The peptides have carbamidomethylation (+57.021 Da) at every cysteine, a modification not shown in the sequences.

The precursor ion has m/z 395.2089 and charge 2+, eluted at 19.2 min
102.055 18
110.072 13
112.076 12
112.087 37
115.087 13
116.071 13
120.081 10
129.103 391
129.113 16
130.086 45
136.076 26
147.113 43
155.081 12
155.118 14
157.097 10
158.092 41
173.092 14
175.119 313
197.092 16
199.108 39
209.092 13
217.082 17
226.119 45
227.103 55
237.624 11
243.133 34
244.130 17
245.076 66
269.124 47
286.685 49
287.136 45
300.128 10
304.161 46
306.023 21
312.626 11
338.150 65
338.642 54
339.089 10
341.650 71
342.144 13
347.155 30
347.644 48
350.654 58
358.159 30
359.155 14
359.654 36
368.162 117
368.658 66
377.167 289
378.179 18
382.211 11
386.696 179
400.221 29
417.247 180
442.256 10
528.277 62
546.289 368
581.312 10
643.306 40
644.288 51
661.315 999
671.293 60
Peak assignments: 661.32 (y7), 129.10 (y1-H2O), 546.29 (y6), 386.70 (precursor-NH3++), 528.28 (b6), 227.10 (b2-NH3), 644.29 (y7-NH3), 226.12 (b2-H2O), 130.09 (y1-NH3), 147.11 (y1), 643.31 (b7), 199.11 (b4-NH3++), 244.13 (b2), 359.16 (y4-NH3)
Likeliest peptide: KDGLGGDK
Confidence in the match: 0.75
Alternatives: anything else [0.25]
Observed mass: 788.403 Da

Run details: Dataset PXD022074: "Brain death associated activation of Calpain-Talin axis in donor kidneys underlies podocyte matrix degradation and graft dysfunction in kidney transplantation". organism=Homo sapiens. Sample conditions: run type: fraction series; material: kidney cortex biopsy, pooled; fraction: gel slice 20. Enzymatic digestion was performed using trypsin. Mass spectrometer: Q Exactive HF.